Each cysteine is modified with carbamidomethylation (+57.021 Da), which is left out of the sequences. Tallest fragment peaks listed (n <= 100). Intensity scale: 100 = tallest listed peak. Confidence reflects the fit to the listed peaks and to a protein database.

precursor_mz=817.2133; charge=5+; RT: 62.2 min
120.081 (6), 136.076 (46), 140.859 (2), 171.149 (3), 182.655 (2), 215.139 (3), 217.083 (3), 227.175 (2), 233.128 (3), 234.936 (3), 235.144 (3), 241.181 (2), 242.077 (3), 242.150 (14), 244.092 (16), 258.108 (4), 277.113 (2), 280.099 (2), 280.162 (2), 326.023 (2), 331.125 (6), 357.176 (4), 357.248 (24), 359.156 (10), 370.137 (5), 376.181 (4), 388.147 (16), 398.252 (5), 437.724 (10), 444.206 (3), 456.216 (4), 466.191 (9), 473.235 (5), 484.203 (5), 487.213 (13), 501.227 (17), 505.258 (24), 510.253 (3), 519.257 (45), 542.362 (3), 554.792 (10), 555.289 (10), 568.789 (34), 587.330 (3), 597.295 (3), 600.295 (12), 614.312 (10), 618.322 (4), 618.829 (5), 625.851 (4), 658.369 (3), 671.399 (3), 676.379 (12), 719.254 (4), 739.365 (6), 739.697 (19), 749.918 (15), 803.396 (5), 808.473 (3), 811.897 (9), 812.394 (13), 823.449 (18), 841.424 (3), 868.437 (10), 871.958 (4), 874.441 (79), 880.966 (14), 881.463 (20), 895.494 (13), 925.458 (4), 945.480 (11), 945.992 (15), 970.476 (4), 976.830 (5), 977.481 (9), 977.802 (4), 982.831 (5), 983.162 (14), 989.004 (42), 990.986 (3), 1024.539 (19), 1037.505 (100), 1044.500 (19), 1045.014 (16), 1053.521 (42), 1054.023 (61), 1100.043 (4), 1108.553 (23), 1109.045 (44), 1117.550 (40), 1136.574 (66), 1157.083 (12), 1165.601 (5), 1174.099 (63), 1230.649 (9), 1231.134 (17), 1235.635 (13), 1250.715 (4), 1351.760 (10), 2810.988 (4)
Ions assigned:
* 357.248 = y(3)
* 542.362 = y(5)
* 671.399 = y(6)
* 808.473 = y(7)
* 895.494 = y(8)
* 1024.539 = y(9)
* 1250.715 = y(11)
* 625.851 = y(11)++
* 1351.760 = y(12)
* 676.379 = y(12)++
* 749.918 = y(13)++
* 823.449 = y(14)++
* 880.966 = y(15)++
* 945.480 = y(16)++
* 1117.550 = y(19)++
* 1174.099 = y(20)++
* 1230.649 = y(21)++
* 982.831 = y(26)+++
* 1108.553 = y(29)+++
* 242.150 = b(3)
* 398.252 = b(4)
* 658.369 = b(6)
* 874.441 = b(8)
* 437.724 = b(8)++
* 1037.505 = b(9)
* 519.257 = b(9)++
* 1136.574 = b(10)
* 568.789 = b(10)++
* 1235.635 = b(11)
* 618.322 = b(11)++
* 811.897 = b(15)++
* 868.437 = b(16)++
* 989.004 = b(18)++
* 1053.521 = b(19)++
* 871.958 = y(15)-H2O++
* 1044.500 = y(18)-H2O++
* 1109.045 = y(19)-NH3++
* 1165.601 = y(20)-NH3++
* 510.253 = b(9)-H2O++
* 739.365 = b(14)-NH3++
* 1045.014 = b(19)-NH3++
* 215.139 = internal TL
* 217.083 = internal TD
* 227.175 = internal IL
* 244.092 = internal DQ
* 258.108 = internal QE
* 331.125 = internal SDQ
* 357.176 = internal DQI
* 359.156 = internal VGSD
* 388.147 = internal GSDQ
* 444.206 = internal SDQI
* 120.081 = imm(F)
* 136.076 = imm(Y)
* 618.829 = b(11)++ 13C
* 812.394 = b(15)++ 13C
* 881.463 = y(15)++ 13C
* 983.162 = y(26)+++ 13C
* 1054.023 = b(19)++ 13C
Top hit: AGLRPYTDYVVGSDQILQESEDFFTLIESHEGKPLK - 0.99
PTMs: none | Formula: C184H281N45O60 | Monoisotopic mass: 4081.0320 Da | Matched intensity: 80% | Source protein: Golgi reassembly-stacking protein 1 (GORASP1, Q9BQQ3) | Residues: 127-162

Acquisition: Organism of origin: Homo sapiens. How were the ions fragmented? By HCD.